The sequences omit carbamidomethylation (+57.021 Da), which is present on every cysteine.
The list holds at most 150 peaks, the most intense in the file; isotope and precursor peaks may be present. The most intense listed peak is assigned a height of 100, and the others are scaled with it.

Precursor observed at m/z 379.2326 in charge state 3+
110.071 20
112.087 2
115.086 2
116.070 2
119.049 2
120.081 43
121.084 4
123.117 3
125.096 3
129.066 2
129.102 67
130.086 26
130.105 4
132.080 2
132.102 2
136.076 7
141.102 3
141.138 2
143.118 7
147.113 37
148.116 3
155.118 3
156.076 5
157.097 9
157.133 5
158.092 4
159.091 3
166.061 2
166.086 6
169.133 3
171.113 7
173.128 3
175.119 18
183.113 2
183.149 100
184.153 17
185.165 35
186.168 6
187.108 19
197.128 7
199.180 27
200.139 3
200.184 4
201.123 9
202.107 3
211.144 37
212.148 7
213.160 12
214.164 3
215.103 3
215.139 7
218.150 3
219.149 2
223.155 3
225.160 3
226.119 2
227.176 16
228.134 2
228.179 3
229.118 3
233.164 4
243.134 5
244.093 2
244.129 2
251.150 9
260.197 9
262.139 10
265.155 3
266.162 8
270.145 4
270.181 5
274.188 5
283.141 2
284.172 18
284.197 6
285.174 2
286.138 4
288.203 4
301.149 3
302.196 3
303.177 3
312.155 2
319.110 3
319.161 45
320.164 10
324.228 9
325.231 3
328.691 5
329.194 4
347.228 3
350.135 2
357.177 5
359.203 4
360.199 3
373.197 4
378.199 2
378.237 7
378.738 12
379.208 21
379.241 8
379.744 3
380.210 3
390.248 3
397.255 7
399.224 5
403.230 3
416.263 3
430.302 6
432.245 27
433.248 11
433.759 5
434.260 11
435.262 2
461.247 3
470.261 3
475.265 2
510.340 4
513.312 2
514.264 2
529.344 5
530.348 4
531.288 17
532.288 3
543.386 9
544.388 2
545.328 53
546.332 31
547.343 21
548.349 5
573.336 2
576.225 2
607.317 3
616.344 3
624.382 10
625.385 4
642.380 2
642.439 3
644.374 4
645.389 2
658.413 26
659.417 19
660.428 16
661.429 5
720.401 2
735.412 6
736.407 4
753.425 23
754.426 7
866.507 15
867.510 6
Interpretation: IGVIENLLHK (secure)
Elemental formula: C52H90N14O14; Monoisotopic mass: 1134.6761 Da; Intensity explained: 22%; Cleavages seen: 8 of 9; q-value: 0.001; Residues whose order the peaks leave open: I1-G2
Fragment annotation: 110.071 immonium H, 129.102 y1-H2O, 130.086 y1-NH3, 130.105 y1-H2O iso1, 143.118 a2, 147.113 y1, 148.116 y1 iso1, 171.113 b2, 266.162 y2-H2O, 270.181 b3, 284.172 y2, 285.174 y2 iso1, 397.255 y3, 433.759 y7^2+, 510.340 y4, 624.382 y5, 625.385 y5 iso1, 735.412 y6-H2O, 753.425 y6, 754.426 y6 iso1, 866.507 y7, 867.510 y7 iso1

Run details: enzyme=trypsin. Spectra were acquired by HCD fragmentation; the instrument was Orbitrap Exploris 480.